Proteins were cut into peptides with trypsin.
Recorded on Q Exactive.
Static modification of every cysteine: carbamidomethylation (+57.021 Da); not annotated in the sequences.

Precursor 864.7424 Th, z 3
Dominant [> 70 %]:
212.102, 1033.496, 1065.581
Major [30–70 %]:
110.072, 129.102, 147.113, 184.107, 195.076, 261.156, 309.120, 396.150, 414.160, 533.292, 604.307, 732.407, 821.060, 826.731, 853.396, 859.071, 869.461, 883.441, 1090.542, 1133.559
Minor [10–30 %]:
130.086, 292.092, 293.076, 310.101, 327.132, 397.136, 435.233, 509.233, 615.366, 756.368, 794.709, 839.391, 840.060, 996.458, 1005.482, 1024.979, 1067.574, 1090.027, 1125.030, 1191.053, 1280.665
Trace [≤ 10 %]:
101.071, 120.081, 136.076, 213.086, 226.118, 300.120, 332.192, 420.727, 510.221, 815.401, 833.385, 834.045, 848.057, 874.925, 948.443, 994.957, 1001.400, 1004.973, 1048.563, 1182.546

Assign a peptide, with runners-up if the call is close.
NPDSLGNEHNSFSQPVHKGNTANK [99%]

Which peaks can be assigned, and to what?
y1 at 147.113, y2 at 261.156, y3 at 332.192, y6 at 604.307, y7 at 732.407, y8 at 869.461, y8²⁺ at 435.233, y10 at 1065.581, y10²⁺ at 533.292, y12 at 1280.665, y16²⁺ at 883.441, y18²⁺ at 1004.973, y19²⁺ at 1033.496, y20²⁺ at 1090.027, y21²⁺ at 1133.559, y22²⁺ at 1191.053, y23³⁺ at 826.731, b2 at 212.102, b3 at 327.132, b4 at 414.160, b18²⁺ at 994.957, y1-H2O at 129.102, y1-NH3 at 130.086, y10-NH3 at 1048.563, y16-NH3²⁺ at 874.925, y18-NH3²⁺ at 996.458, y19-NH3²⁺ at 1024.979, y21-NH3²⁺ at 1125.030, y22-NH3²⁺ at 1182.546, b2-NH3 at 195.076, b3-H2O at 309.120, b3-NH3 at 310.101, b4-H2O at 396.150, b4-NH3 at 397.136, b5-H2O at 509.233, b5-NH3 at 510.221, b16-H2O²⁺ at 853.396, a2 at 184.107, precursor-NH3³⁺ at 859.071, int PD at 213.086, int QP at 226.118, int PDS at 300.120, Imm-Q at 101.071, Imm-H at 110.072, Imm-F at 120.081, y18²⁺ 13C at 1005.482